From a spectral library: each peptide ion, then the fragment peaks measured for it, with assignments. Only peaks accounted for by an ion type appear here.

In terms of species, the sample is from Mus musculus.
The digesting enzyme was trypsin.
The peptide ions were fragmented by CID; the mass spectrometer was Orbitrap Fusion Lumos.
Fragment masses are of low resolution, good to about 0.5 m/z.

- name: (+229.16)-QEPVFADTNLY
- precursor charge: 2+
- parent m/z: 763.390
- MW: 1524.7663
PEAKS
moz:487.3 | h:35 | assignment:b(2) / moz:607.3 | h:51 | assignment:y(5)-H2O / moz:608.2 | h:24 | assignment:y(5)-H2O M+1 / moz:625.3 | h:21 | assignment:y(5) /
moz:683.4 | h:78 | assignment:b(4) / moz:684.4 | h:12 | assignment:b(4) M+1 / moz:696.4 | h:21 | assignment:y(6) / moz:826.4 | h:20 | assignment:y(7)-NH3 /
moz:830.5 | h:60 | assignment:b(5) / moz:831.5 | h:10 | assignment:b(5) M+1 / moz:843.4 | h:33 | assignment:y(7) / moz:901.5 | h:100 | assignment:b(6) /
moz:902.6 | h:14 | assignment:b(6) M+1 / moz:1016.6 | h:36 | assignment:b(7) / moz:1039.5 | h:21 | assignment:y(9) / moz:1117.6 | h:23 | assignment:b(8) /
moz:1231.6 | h:41 | assignment:b(9)
Match confidence: near certain